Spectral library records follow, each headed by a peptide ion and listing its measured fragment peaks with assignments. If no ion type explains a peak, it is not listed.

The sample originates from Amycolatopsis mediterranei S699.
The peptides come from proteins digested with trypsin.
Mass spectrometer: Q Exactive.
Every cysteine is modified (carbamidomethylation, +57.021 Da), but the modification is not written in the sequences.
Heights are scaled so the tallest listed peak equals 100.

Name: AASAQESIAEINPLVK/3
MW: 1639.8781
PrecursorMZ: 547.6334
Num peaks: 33
115.087 49 a2
129.102 56 y1-H2O
130.086 12 y1-NH3
143.081 43 b2
147.112 32 y1
212.103 21 b3-H2O
230.114 11 b3
246.179 20 y2
283.140 18 b4-H2O
287.134 14 int. SAQ
310.213 13 int. PLV
314.173 6 int. IAE
325.189 24 int. INP
327.130 12 int. QES-H2O
329.143 5 int. AQE
345.142 10 int. QES
416.177 14 int. SAQE
424.255 13 int. NPLV
429.210 15 b5
438.272 6 int. INPL
456.318 95 y4
540.248 5 b6-H2O
558.253 14 b6
570.362 50 y5
627.271 38 b7-H2O
645.286 25 b7
683.444 71 y6
740.357 18 b8-H2O
794.470 13 y7-H2O
812.490 67 y7
865.507 5 y8-H2O
883.523 100 y8
996.607 12 y9
Estimated probability: 0.99

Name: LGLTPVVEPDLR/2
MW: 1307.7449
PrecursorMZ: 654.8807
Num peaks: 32
143.117 3 a2
169.133 13 int. PV-CO
171.113 10 b2
175.119 6 y1
187.144 4 int. LT-CO
197.128 16 int. PV
199.107 1 int. TP
199.144 1 int. VV
215.139 10 int. LT
254.149 11 int. GLT-H2O
272.160 16 int. GLT
284.196 14 b3
288.202 46 y2
296.196 4 int. PVV
298.176 3 int. TPV
357.246 3 a4
367.233 11 b4-H2O
385.244 13 b4
425.238 5 int. PVVE
462.761 15 y8++
483.253 3 y4-NH3
500.282 17 y4
504.279 2 y9-H2O++
513.282 3 y9++
629.325 12 y5
637.321 4 int. PVVEPD
645.869 4 p-H2O++
728.392 28 y6
791.458 1 b8-H2O
827.463 10 y7
924.513 100 y8
1025.558 7 y9
Estimated probability: 0.99

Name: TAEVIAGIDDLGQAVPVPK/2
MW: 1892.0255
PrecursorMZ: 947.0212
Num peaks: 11
173.092 42 b2
244.165 100 y2
302.133 90 b3
373.207 15 a4
401.201 68 b4
440.286 87 y4
908.550 14 y9
1138.595 45 y11
1308.706 61 y13
1379.730 58 y14
1492.817 18 y15
Estimated probability: 0.99

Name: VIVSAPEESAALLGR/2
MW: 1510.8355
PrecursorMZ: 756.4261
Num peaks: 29
143.118 3 int. LG-CO
169.097 5 int. AP
171.113 2 int. LG
175.118 3 y1
185.165 41 a2
187.107 2 int. VS
213.159 50 b2
227.102 3 int. PE
232.140 7 y2
240.134 13 int. VSA-H2O
258.145 7 int. VSA
312.228 8 b3
345.224 2 y3
356.147 2 int. PEE
371.230 7 int. IVSA
381.249 6 b4-H2O
399.261 2 b4
452.286 6 b5-H2O
458.303 2 y4
521.781 18 y10++
557.298 3 y11++
687.414 6 y7
816.454 8 y8
945.494 5 y9
1024.542 2 y10-H2O
1042.551 100 y10
1113.588 12 y11
1200.621 30 y12
1299.683 16 y13
Estimated probability: 0.99

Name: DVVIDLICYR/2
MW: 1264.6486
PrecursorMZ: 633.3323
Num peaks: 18
136.076 16 Imm-Y
175.118 12 y1
185.165 23 int. VI-CO
187.107 79 a2
201.123 4 int. ID-CO
213.159 8 int. VI
215.102 100 b2
229.118 4 int. ID
314.170 46 b3
328.185 11 int. VID
338.181 3 y2
481.184 9 y3-NH3
498.212 21 y3
611.296 31 y4
724.380 43 y5
839.406 95 y6
952.490 70 y7
1051.558 27 y8
Estimated probability: 0.99